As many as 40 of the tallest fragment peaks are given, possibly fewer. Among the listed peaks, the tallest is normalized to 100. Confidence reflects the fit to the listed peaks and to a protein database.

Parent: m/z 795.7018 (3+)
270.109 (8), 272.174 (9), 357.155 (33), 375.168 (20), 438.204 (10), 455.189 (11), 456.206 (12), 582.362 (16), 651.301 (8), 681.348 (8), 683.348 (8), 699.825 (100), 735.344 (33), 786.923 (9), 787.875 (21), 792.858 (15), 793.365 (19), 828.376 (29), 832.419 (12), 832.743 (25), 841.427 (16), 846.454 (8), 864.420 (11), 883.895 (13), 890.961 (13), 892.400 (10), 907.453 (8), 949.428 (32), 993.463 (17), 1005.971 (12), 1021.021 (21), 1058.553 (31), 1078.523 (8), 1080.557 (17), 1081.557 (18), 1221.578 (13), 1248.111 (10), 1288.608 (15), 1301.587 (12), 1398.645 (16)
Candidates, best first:
- STWLNQADAPPC[Carbamidomethyl]HTC[Carbamidomethyl]GAIMVR (90%)
Mods: carbamidomethylation on C12 and carbamidomethylation on C15; Calculated mass: 2384.0824 Da; Cleavages seen: 9 of 20; Protein match: Vitamin B12-dependent ribonucleotide reductase (MXAN_2925, Q1D887); Residues: 893-913; Species: Myxococcus xanthus; Precursor neutral mass: 2384.084 Da
Peak labels: 357.155: b3-H2O+; 375.168: b3+; 651.301: y11++; 699.825: y12++; 735.344: y13++; 792.858: y14++; 793.365: y14++ isotope; 828.376: y15++; 883.895: y16-NH3++; 892.400: y16++; 907.453: y8+; 949.428: y17++; 1005.971: y18++; 1301.587: y11+; 1398.645: y12+

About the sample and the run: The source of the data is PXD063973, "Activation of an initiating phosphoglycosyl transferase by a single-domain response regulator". The sample was obtained from Myxococcus xanthus DK 1622. The sample: strain: DK1622 background; material: cells. Digested with trypsin. The instrument in this experiment was Orbitrap Exploris 480; ions were fragmented by HCD.